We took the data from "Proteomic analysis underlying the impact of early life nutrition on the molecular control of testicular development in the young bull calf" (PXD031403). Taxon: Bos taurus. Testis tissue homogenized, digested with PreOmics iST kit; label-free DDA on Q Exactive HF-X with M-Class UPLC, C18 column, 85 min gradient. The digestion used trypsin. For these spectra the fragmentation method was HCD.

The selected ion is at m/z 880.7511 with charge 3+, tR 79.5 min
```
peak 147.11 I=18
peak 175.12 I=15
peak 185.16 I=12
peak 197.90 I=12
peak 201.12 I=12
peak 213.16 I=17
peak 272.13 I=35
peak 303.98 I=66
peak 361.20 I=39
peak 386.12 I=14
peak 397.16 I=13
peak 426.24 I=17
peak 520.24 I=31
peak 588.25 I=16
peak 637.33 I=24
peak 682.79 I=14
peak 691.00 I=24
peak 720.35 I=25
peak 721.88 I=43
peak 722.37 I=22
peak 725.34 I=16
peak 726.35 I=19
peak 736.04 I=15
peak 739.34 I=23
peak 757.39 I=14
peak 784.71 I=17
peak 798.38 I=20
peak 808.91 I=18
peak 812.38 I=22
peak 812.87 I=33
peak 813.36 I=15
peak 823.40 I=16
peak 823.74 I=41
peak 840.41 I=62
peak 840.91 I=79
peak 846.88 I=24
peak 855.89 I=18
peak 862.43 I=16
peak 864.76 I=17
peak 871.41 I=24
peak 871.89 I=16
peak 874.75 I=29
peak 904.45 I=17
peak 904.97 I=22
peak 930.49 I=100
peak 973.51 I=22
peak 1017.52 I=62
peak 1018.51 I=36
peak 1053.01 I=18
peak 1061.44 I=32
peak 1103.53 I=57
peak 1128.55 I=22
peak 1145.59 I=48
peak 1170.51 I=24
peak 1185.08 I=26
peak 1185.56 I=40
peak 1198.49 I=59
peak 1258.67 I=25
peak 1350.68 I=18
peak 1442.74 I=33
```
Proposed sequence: GDVYTC[Carbamidomethyl]HVEHPSLQSPIMVEWR (confidence 0.99)
Monoisotopic mass: 2639.2261 Da | Intensity explained: 55% | Bond coverage: 14 of 21 | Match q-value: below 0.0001 | Source protein: MHC class II antigen (BLA-DQB, Q3ZC29) | Position in protein: 200-221 | Stretches of unproven order: G1-D2, C6-H7, V8-E9, P11-S12, P16-I17, M18-E20
Explained peaks: 175.12 [y(1)]; 201.12 [int. SL]; 272.13 [b(3)]; 361.20 [y(2)]; 397.16 [int. C[Carbamidomethyl]HV]; 426.24 [int. PSLQ]; 682.79 [b(12)-H2O++]; 720.35 [y(5)]; 721.88 [y(12)++]; 739.34 [b(13)-H2O++]; 812.38 [b(14)++]; 812.87 [b(14)++ iso1]; 823.40 [y(20)+++]; 823.74 [y(20)+++ iso1]; 846.88 [b(15)-H2O++]; 855.89 [b(15)++]; 874.75 [parent-H2O+++]; 904.45 [y(15)++]; 930.49 [y(7)]; 1017.52 [y(8)]; 1053.01 [y(17)++]; 1061.44 [b(9)]; 1103.53 [y(18)++]; 1128.55 [y(9)-NH3]; 1145.59 [y(9)]; 1185.08 [y(19)++]; 1198.49 [b(10)]; 1258.67 [y(10)]; 1442.74 [y(12)]